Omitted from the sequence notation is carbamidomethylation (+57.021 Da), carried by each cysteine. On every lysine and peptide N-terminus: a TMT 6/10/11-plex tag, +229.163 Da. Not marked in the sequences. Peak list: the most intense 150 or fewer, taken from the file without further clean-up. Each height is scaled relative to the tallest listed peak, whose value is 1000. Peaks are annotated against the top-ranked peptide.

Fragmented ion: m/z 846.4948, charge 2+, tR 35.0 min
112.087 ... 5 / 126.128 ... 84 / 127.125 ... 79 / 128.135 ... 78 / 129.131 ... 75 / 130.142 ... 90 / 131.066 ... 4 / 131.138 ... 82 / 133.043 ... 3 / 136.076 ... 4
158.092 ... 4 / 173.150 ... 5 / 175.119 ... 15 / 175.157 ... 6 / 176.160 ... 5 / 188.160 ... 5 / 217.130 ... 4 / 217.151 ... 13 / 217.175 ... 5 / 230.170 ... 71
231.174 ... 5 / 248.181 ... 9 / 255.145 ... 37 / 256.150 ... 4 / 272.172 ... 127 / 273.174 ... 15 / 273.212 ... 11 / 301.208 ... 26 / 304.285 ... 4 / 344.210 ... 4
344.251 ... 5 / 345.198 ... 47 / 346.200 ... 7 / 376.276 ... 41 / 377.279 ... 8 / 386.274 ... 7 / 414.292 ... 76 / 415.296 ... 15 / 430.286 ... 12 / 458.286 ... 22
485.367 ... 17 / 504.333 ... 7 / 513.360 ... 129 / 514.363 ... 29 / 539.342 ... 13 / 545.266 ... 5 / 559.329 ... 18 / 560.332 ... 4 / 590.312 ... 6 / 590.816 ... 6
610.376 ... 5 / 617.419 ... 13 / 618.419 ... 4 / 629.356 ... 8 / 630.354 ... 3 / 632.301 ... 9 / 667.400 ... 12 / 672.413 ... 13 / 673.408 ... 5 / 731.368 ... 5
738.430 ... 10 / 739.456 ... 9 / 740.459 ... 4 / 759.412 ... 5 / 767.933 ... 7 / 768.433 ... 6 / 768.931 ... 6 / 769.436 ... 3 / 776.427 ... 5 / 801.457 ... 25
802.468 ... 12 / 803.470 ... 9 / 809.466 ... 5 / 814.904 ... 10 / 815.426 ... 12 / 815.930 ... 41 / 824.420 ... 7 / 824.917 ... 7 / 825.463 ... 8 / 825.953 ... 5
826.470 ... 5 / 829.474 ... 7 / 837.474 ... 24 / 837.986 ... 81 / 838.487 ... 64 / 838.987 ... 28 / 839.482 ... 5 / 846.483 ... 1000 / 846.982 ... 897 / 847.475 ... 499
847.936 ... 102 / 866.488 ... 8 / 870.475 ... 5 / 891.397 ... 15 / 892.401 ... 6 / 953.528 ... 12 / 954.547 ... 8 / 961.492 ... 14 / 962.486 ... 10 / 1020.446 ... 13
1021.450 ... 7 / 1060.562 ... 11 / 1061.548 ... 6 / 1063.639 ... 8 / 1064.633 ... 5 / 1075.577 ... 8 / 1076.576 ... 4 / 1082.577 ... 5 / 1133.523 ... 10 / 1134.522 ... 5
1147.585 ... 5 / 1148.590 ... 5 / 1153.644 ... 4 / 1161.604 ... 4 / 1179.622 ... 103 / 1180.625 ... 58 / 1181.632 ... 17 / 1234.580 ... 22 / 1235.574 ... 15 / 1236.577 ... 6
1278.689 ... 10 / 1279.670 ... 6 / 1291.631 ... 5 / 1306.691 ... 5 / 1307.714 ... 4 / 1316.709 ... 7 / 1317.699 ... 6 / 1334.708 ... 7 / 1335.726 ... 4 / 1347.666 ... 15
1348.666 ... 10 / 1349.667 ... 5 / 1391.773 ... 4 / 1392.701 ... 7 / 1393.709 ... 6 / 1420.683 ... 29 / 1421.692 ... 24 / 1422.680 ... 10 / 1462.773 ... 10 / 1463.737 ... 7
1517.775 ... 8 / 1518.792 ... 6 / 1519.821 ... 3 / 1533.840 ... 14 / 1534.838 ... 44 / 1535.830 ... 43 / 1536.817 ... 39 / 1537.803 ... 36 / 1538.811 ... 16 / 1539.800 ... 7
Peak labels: 126.128 -> reporter ion, 127.125 -> reporter ion, 128.135 -> reporter ion, 129.131 -> reporter ion, 130.142 -> reporter ion, 131.138 -> reporter ion, 136.076 -> imm. Y, 230.170 -> cleaved tag, 231.174 -> cleaved tag M+1, 273.212 -> a1, 301.208 -> b1, 376.276 -> y1, 377.279 -> y1 M+1, 414.292 -> b2, 415.296 -> b2 M+1, 485.367 -> a3, 513.360 -> b3, 514.363 -> b3 M+1, 539.342 -> y2, 590.312 -> y10²⁺, 590.816 -> y10²⁺ M+1, 610.376 -> y3, 667.400 -> y4, 738.430 -> y5, 739.456 -> b5, 740.459 -> b5 M+1, 809.466 -> y6, 866.488 -> y7, 953.528 -> y8, 954.547 -> b8, 1082.577 -> y9, 1153.644 -> b11, 1161.604 -> y10-H2O, 1179.622 -> y10, 1180.625 -> y10 M+1, 1181.632 -> y10 M+2, 1278.689 -> y11, 1316.709 -> b12, 1391.773 -> y12
Best match: ALVPESGAAGAYK
Match confidence: 0.99
Chemical formula: C71[13C]8H128N16[15N]2O22
Calculated monoisotopic mass: 1690.9660 Da
Precursor error: +5.4 ppm
Explained intensity: 24%
Protein: DNA repair protein XRCC4 (Xrcc4, A0A8I5Y5Z6)
Stretches of unproven order: none
Likely co-fragmented peptide: DITLECVSSGEPR [z=2] - 175.119 -> y1, 272.172 -> y2, 545.266 -> y5, 559.329 -> b3, 632.301 -> y6, 672.413 -> b4, 731.368 -> y7, 801.457 -> b5, 891.397 -> y8, 961.492 -> b6, 1020.446 -> y9, 1060.562 -> b7, 1133.523 -> y10, 1147.585 -> b8, 1234.580 -> y11, 1347.666 -> y12, 1420.683 -> b11

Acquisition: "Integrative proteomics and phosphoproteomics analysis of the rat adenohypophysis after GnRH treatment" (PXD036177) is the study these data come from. Sample organism: Rattus norvegicus. Sample details: material: adenohypophysis; multiplexed conditions: negative control and GnRH (gonadorelin) treated. The protease used was trypsin. Run on Q Exactive HF, fragmented with HCD.